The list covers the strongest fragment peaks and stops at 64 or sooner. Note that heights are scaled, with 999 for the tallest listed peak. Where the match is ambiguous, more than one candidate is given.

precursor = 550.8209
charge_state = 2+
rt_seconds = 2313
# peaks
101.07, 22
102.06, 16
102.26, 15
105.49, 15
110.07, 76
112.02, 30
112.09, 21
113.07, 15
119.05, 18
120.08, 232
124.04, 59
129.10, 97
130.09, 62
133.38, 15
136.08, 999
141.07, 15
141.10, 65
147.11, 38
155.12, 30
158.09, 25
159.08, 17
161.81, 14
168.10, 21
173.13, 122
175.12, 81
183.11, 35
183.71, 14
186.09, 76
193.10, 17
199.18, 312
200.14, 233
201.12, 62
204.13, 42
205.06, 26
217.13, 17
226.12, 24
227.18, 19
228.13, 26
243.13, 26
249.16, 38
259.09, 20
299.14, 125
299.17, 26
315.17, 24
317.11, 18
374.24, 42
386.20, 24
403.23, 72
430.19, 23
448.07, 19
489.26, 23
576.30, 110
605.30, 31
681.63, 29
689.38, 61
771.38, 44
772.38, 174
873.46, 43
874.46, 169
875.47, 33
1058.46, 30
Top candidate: LIGQISDNLK
Assignment confidence: firm, 99%
Mods: none | Formula: C48H85N13O16 | Calculated mass: 1099.6237 Da | Backbone bonds with an ion: 6 of 9 | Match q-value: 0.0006 | Stretches of unproven order: G3-Q4, N8-L9
Marked peaks: 199.18 a2; 874.46 y8; 576.30 y5; 129.10 y1-H2O; 130.09 y1-NH3; 689.38 y6; 374.24 y3; 147.11 y1; 489.26 y4; 101.07 imm(Q); 227.18 b2

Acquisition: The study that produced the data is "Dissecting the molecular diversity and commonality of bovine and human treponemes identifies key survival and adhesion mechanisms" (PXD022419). Recorded for this sample: organism: Treponema pedis; material: cell pellet. Digestion was done with trypsin. Instrument | Q Exactive.